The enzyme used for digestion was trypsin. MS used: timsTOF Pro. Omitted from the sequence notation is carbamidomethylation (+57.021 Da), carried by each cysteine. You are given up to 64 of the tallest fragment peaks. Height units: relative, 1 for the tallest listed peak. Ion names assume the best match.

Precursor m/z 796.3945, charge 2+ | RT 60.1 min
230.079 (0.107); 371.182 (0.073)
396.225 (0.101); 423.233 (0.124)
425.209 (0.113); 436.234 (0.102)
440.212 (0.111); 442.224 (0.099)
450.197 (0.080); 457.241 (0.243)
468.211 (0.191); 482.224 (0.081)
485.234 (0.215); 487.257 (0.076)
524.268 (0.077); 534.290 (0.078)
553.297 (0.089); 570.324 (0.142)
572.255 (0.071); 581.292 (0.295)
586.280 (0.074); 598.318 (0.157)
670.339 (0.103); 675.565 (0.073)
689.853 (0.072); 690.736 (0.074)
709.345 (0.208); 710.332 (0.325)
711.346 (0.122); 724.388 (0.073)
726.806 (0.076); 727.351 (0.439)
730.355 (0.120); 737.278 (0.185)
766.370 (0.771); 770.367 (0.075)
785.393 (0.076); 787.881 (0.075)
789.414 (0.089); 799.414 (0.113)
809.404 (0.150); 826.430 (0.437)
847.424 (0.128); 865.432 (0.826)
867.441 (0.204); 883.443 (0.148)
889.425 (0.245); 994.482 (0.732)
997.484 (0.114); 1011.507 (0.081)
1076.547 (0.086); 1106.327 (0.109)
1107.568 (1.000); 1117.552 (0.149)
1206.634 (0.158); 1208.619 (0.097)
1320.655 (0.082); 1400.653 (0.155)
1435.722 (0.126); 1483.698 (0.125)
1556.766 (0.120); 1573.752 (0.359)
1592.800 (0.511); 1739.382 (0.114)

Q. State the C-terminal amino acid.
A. The residue is lysine (K).

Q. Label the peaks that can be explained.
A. 524.268 [y4] | 581.292 [y5 +G] | 709.345 [y7 +GA] | 766.370 [y8 +G] | 865.432 [y9 +V] | 994.482 [y10 +E] | 1107.568 [y11 +L] | 1206.634 [y12 +V] | 1320.655 [y13 +N] | 1435.722 [y14 +D] | 485.234 [b5] | 598.318 [b6 +L] | 727.351 [b7 +E] | 826.430 [b8 +V] | 883.443 [b9 +G] | 1011.507 [b11 +GA] | 847.424 [y9-H2O] | 468.211 [b5-NH3] | 710.332 [b7-NH3] | 809.404 [b8-NH3] | 457.241 [a5] | 570.324 [a6] | 787.881 [parent-NH3++]

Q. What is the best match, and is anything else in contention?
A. {"GVDNVLEVGGAGTFEK": "99%"}

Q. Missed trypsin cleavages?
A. The peptide contains none.

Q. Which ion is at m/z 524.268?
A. m/z: 524.268 | Ion: y4 | Description: the last 4 residues (TFEK), charge 1+